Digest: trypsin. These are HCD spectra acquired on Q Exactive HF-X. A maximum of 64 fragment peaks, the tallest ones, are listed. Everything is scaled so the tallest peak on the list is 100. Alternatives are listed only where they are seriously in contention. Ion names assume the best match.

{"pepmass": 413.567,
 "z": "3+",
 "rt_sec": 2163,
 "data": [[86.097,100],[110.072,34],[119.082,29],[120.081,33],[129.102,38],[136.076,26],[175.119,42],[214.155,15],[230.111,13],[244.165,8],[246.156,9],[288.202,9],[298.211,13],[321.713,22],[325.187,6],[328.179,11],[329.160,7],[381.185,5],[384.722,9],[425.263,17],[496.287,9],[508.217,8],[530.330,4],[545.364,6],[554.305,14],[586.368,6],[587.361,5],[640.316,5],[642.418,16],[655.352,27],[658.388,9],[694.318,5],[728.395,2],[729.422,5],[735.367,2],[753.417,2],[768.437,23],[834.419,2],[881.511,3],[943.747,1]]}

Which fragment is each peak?
175.119 = y1+ +R | 288.202 = y2+ +I | 425.263 = y3+ +H | 554.305 = y4+ +E | 655.352 = y5+ +T | 328.179 = y5++ | 768.437 = y6+ +L | 384.722 = y6++ | 230.111 = b2+ +TQ | 496.287 = y8-H2O++ | 86.097 = imm L/I | 110.072 = imm H

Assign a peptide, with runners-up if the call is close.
{"TQQILTEHIR": "99%"}

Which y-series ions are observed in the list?
y1, y2, y3, y4, y5 and y6.

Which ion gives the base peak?
mz=86.097; ion=imm L/I; description=the immonium ion of leucine or isoleucine

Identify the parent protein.
Nuclear receptor subfamily 0 group B member 1 (Nr0b1, Q61066), residues 409 to 418.